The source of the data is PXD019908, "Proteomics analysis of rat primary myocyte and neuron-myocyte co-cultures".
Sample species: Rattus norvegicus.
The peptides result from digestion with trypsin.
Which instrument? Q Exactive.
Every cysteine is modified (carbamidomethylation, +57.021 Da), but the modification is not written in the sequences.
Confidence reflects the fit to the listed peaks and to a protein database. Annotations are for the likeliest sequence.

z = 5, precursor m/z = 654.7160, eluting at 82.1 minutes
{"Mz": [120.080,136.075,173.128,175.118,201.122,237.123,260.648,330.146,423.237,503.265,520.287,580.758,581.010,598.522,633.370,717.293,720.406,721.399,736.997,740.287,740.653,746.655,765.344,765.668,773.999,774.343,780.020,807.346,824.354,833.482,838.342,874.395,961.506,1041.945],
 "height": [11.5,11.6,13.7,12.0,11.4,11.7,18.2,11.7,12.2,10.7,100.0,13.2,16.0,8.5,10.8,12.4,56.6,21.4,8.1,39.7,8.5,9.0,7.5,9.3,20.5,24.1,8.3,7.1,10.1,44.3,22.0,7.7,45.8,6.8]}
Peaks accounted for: y1 175.12, y3 423.24, y4 520.29, y4²⁺ 260.65, y5 633.37, y6 720.41, y7 833.48, b6 717.29, b12²⁺ 740.29, b14²⁺ 838.34, b20³⁺ 780.02, y4-NH3 503.27, b18-NH3²⁺ 1041.95, int(TV-CO) 173.13, int(TV) 201.12, F immonium 120.08
Likeliest peptide: SCRPTDEACMRDPVHTVSHTVISLPTFR (prob. 0.90)
Error: -3.2 ppm; Explained intensity: 61%; Backbone bonds with an ion: 10 of 27; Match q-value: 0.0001; Protein match: Fibulin-1 (Fbln1, D3ZQ25); Location: 582-609; Organism: Rattus norvegicus; Residues whose order the peaks leave open: S1-D6, E7-D12, P13-V14, H15-T20, T26-F27